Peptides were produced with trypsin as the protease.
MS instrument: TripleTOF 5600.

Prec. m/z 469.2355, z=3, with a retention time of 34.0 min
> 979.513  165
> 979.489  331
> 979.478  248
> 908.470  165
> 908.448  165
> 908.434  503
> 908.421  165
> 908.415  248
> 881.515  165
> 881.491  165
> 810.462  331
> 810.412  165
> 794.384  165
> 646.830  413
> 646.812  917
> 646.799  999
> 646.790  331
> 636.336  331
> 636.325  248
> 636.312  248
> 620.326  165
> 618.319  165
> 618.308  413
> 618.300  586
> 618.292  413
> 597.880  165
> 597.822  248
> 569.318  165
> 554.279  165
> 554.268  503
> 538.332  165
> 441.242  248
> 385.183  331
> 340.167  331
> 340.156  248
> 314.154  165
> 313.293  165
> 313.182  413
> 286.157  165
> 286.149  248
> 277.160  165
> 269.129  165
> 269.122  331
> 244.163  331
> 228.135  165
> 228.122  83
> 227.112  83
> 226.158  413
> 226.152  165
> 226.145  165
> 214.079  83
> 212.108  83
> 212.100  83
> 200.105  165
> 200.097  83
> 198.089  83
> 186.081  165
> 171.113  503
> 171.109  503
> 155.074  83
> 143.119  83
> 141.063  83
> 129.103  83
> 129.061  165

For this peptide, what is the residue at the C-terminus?
K (lysine).

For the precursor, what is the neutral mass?
First m/z − 1.00728, then × 3: 1404.685 Da.

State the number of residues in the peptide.
16 residues.

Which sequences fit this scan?
IGGAGAAGGSAPKS[+79.9663]PK
Estimated confidence: confident, 99%

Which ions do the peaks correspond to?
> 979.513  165 [?]
> 979.489  331 [?]
> 979.478  248 [y10]
> 908.470  165 [?]
> 908.448  165 [?]
> 908.434  503 [?]
> 908.421  165 [y9]
> 908.415  248 [?]
> 881.515  165 [?]
> 881.491  165 [y10-H3PO4]
> 810.462  331 [y9-H3PO4]
> 810.412  165 [?]
> 794.384  165 [y7]
> 646.830  413 [?]
> 646.812  917 [?]
> 646.799  999 [y15^2]
> 646.790  331 [?]
> 636.336  331 [?]
> 636.325  248 [?]
> 636.312  248 [y5]
> 620.326  165 [?]
> 618.319  165 [?]
> 618.308  413 [?]
> 618.300  586 [y5-H2O]
> 618.292  413 [y14^2]
> 597.880  165 [?]
> 597.822  248 [y15-H3PO4^2]
> 569.318  165 [?]
> 554.279  165 [?]
> 554.268  503 [y12^2]
> 538.332  165 [y5-H3PO4]
> 441.242  248 [y10-H3PO4^2]
> 385.183  331 [?]
> 340.167  331 [?]
> 340.156  248 [?]
> 314.154  165 [?]
> 313.293  165 [?]
> 313.182  413 [y3-H3PO4]
> 286.157  165 [?]
> 286.149  248 [?]
> 277.160  165 [?]
> 269.129  165 [?]
> 269.122  331 [?]
> 244.163  331 [y2]
> 228.135  165 [b3]
> 228.122  83 [?]
> 227.112  83 [?]
> 226.158  413 [?]
> 226.152  165 [?]
> 226.145  165 [?]
> 214.079  83 [?]
> 212.108  83 [?]
> 212.100  83 [?]
> 200.105  165 [?]
> 200.097  83 [?]
> 198.089  83 [?]
> 186.081  165 [?]
> 171.113  503 [b2]
> 171.109  503 [?]
> 155.074  83 [?]
> 143.119  83 [a2]
> 141.063  83 [?]
> 129.103  83 [y1-H2O]
> 129.061  165 [?]

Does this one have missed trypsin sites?
1, after K13.

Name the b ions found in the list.
b2 and b3.